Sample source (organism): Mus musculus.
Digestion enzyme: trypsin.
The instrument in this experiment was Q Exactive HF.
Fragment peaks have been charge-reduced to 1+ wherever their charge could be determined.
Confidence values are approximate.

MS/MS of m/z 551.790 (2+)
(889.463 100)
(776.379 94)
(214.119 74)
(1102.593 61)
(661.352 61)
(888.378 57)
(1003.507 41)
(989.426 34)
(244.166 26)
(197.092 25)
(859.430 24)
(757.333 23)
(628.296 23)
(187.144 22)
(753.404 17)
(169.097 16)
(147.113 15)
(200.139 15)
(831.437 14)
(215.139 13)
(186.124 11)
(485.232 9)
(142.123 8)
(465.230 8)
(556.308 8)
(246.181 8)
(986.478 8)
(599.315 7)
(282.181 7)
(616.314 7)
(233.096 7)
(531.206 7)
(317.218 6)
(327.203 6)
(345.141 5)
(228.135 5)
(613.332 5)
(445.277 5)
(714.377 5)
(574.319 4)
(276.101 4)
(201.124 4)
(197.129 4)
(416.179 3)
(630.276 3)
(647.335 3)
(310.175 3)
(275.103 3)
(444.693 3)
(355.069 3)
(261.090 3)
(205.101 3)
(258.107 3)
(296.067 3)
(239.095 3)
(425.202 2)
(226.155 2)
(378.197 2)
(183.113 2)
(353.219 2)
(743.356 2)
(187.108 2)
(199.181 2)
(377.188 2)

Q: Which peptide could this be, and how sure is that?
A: VNLDSEQAVK (prob. 99%)

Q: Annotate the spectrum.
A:
y1	147.113
a2	186.124
b2-NH3	197.092
NL-CO internal	200.139
b2	214.119
NL internal	228.135
y2	246.181
EQ internal	258.107
b3-NH3	310.175
y3	317.218
b3	327.203
SEQ internal	345.141
SEQA internal	416.179
b4-NH3	425.202
y4	445.277
y5-H2O	556.308
y5	574.319
y6	661.352
y7	776.379
y8	889.463
y9-NH3	986.478
y9	1003.507

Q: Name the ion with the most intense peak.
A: For m/z 889.463, the assignment is y8: the last 8 residues (LDSEQAVK), charge 1+.

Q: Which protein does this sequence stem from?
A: DNA polymerase delta subunit 3 (Pold3, Q9EQ28), residues 247 to 256.

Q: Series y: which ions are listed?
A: y1, y2, y3, y4, y5, y6, y7, y8 and y9.